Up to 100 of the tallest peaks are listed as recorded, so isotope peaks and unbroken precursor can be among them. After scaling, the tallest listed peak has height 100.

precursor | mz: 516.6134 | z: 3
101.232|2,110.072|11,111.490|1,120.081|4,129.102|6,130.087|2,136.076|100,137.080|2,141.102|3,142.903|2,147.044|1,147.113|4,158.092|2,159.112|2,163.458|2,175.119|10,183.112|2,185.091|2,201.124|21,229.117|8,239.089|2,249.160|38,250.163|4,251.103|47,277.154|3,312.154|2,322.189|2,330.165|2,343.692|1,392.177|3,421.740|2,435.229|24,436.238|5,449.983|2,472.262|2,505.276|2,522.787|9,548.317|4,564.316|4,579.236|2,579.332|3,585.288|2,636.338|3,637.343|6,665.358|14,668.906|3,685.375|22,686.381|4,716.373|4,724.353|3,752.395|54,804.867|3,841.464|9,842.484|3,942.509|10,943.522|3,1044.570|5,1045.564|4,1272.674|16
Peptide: YLDITTGVHIPYR
Probability: 0.99
Calculated monoisotopic mass: 1546.8144 Da; Precursor mass error: +2.6 ppm; Share of listed intensity explained: 54%; Cleavages seen: 8 of 12; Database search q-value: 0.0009; Protein: non-specific serine/threonine protein kinase (Dmel\CG2577, Q9VYN5); Position in protein: 164-176; Organism: Drosophila melanogaster
Labelled peaks:
mz,ion
136.08,Imm-Y
249.16,a2
435.23,y3
685.38,y5
201.12,internal-LD-CO
110.07,Imm-H
175.12,y1
942.51,y8
841.46,y7
229.12,internal-LD
250.16,a2 iso1
686.38,y5 iso1
548.32,y4
636.34,y11++
392.18,b3
277.15,b2
330.17,internal-DIT
137.08,Imm-Y iso1
312.15,internal-DIT-H2O
158.09,y1-NH3

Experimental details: The sample is from Drosophila melanogaster. The digest was prepared with trypsin. Instrument used: Q Exactive.